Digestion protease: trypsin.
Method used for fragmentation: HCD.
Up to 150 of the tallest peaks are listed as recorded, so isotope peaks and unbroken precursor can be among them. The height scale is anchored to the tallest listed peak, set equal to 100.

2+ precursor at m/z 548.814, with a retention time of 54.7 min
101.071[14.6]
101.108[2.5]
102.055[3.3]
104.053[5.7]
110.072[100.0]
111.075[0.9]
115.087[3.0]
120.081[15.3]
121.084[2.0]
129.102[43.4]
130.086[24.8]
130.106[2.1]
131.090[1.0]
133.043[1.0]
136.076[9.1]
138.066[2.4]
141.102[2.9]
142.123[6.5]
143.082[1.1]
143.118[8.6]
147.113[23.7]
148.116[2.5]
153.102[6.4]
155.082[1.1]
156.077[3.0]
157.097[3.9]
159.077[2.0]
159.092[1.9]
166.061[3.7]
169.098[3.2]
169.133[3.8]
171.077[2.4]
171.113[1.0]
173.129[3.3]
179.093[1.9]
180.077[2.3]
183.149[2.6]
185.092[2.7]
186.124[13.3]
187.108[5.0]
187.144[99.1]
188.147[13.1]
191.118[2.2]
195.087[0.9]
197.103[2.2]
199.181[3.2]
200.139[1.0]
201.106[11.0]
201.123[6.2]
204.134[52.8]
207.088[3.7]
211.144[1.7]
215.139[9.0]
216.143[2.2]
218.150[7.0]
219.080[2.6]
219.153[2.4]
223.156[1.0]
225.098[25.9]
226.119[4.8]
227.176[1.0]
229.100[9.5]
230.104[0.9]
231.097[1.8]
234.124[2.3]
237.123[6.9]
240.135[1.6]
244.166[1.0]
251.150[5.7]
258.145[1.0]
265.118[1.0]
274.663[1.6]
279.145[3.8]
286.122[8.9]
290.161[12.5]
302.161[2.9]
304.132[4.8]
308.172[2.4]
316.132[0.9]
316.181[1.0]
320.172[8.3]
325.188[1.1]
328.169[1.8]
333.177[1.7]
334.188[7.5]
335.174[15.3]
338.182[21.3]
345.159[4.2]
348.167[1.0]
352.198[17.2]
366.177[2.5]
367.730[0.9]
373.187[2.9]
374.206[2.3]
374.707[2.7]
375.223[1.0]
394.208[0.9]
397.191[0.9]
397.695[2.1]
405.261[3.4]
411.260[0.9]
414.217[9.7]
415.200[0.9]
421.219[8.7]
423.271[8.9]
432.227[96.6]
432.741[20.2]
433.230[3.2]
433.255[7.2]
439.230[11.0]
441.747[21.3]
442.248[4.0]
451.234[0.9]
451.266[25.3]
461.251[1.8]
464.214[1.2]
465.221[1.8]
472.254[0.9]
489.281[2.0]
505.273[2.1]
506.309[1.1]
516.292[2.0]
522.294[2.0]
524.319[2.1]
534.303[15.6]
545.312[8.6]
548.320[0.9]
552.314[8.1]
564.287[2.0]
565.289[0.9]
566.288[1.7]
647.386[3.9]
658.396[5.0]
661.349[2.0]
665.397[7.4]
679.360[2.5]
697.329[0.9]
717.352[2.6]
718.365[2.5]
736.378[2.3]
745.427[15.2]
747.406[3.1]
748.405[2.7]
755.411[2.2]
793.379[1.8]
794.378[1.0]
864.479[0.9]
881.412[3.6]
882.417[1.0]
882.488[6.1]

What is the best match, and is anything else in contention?
TIHSLIPMGK
P(correct): 99%

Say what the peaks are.
m/z 110.072: Imm-H
m/z 187.144: a2+
m/z 432.227: y4+
m/z 204.134: y2+
m/z 129.102: y1-H2O+
m/z 225.098: int. HS
m/z 451.266: int. IHSL
m/z 130.086: y1-NH3+
m/z 147.113: y1+
m/z 338.182: int. IHS
m/z 441.747: y8++
m/z 432.741: y8-H2O++
m/z 352.198: b3+
m/z 534.303: b5-H2O+
m/z 335.174: y3+
m/z 745.427: y7+
m/z 186.124: y2-H2O+
m/z 188.147: a2+ isotope
m/z 439.230: b4+
m/z 201.106: int. PM-CO
m/z 414.217: y4-H2O+
m/z 229.100: int. PM
m/z 215.139: b2+
m/z 286.122: int. PMG
m/z 421.219: b4-H2O+
m/z 545.312: y5+
m/z 320.172: int. IHS-H2O
m/z 552.314: b5+
m/z 334.188: b3-H2O+
m/z 665.397: b6+
m/z 201.123: int. SL
m/z 882.488: y8+
m/z 104.053: Imm-M
m/z 251.150: int. IH
m/z 658.396: y6+
m/z 187.108: y2-NH3+
m/z 442.248: y8++ isotope
m/z 647.386: b6-H2O+
m/z 207.088: int. HS-H2O
m/z 173.129: int. SL-CO
m/z 433.230: y4+ isotope
m/z 199.181: int. LI-CO
m/z 183.149: int. IP-CO
m/z 148.116: y1+ isotope
m/z 101.108: Imm-K
m/z 197.103: int. HS-CO
m/z 216.143: b2+ isotope
m/z 524.319: a5+
m/z 130.106: y1-H2O+ isotope
m/z 489.281: y9-H2O++
m/z 211.144: int. IP
m/z 131.090: y1-NH3+ isotope
m/z 227.176: int. LI
m/z 223.156: int. IH-CO
m/z 864.479: y8-H2O+
m/z 230.104: int. PM isotope
m/z 415.200: y4-NH3+
m/z 111.075: Imm-H isotope
m/z 411.260: int. SLIP

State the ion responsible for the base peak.
mz=110.072; ion=Imm-H; description=the immonium ion of histidine